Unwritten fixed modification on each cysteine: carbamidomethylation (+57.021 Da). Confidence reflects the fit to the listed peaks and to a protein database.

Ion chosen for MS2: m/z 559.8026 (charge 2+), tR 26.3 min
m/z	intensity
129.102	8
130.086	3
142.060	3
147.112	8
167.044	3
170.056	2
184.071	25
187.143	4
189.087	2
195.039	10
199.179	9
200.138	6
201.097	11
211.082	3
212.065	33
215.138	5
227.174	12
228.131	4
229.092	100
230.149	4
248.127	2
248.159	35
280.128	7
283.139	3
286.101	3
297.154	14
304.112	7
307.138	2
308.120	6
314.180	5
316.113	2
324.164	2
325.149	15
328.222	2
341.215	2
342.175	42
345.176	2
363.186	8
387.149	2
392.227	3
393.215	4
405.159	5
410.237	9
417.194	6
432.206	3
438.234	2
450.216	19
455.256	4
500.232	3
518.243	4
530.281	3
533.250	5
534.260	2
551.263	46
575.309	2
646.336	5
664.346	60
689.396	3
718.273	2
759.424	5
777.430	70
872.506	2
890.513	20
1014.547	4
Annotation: 147.112 -> y_1 +K, 248.159 -> y_2 +T, 363.186 -> y_3 +D, 450.216 -> y_4 +S, 551.263 -> y_5 +T, 664.346 -> y_6 +I, 777.430 -> y_7 +I, 890.513 -> y_8 +I, 229.092 -> b_2 +NN, 342.175 -> b_3 +I, 455.256 -> b_4 +I, 129.102 -> y_1-H2O, 130.086 -> y_1-NH3, 230.149 -> y_2-H2O, 345.176 -> y_3-H2O, 432.206 -> y_4-H2O, 533.250 -> y_5-H2O, 646.336 -> y_6-H2O, 759.424 -> y_7-H2O, 872.506 -> y_8-H2O, 211.082 -> b_2-H2O, 212.065 -> b_2-NH3, 324.164 -> b_3-H2O, 325.149 -> b_3-NH3, 438.234 -> b_4-NH3, 201.097 -> a_2, 314.180 -> a_3, 187.143 -> int IT-CO, 189.087 -> int TS, 199.179 -> int II-CO, 200.138 -> int NI-CO, 215.138 -> int IT, 227.174 -> int II, 228.131 -> int NI, 286.101 -> int TSD-H2O, 304.112 -> int TSD, 328.222 -> int IIT, 341.215 -> int NII, 405.159 -> int TSDT, 417.194 -> int ITSD
ID: NNIIITSDTK
P(correct): 0.99
Alternative assignments: none
Modifications: none | Molecular formula: C47H83N13O18 | Explained intensity: 83% | Backbone bonds with an ion: 8 of 9 | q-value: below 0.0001 | Measured neutral mass: 1117.591 Da | Residues whose order the peaks leave open: none

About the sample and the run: Peptides were produced with trypsin as the protease. Fragmentation by HCD; spectra measured on Orbitrap Exploris 480.